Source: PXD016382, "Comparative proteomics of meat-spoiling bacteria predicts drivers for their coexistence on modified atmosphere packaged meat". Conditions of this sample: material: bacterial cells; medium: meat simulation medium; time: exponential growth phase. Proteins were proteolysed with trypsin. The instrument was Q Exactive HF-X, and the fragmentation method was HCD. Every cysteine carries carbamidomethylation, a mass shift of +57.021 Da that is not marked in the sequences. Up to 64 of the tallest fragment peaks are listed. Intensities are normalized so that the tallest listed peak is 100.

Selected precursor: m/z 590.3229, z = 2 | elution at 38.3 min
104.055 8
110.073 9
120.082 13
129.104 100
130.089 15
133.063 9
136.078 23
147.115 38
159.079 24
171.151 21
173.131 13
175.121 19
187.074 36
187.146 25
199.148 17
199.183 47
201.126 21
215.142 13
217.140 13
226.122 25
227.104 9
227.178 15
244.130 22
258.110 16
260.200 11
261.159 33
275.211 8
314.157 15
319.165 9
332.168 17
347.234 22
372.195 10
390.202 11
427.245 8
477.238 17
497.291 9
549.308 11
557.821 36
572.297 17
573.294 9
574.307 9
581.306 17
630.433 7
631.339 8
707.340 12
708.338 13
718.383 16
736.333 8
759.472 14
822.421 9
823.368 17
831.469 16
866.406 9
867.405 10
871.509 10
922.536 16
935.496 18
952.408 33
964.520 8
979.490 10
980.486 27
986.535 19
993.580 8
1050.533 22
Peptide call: DAAYEIIEKK
Certainty: very strong, 99%
Formula: C53H86N12O18
Precursor error: +11.0 ppm
Intensity explained: 28%
Precursor neutral mass: 1178.631 Da
Order not fixed by the main ion series: D1-A2, I6-E8
Ions assigned: 147.12 -> y1+; 275.21 -> y2+; 630.43 -> y5+; 759.47 -> y6+; 922.54 -> y7+; 993.58 -> y8+; 497.29 -> y8++; 187.07 -> b2+; 258.11 -> b3+; 129.10 -> y1-H2O+; 130.09 -> y1-NH3+; 159.08 -> a2+; 136.08 -> imm Y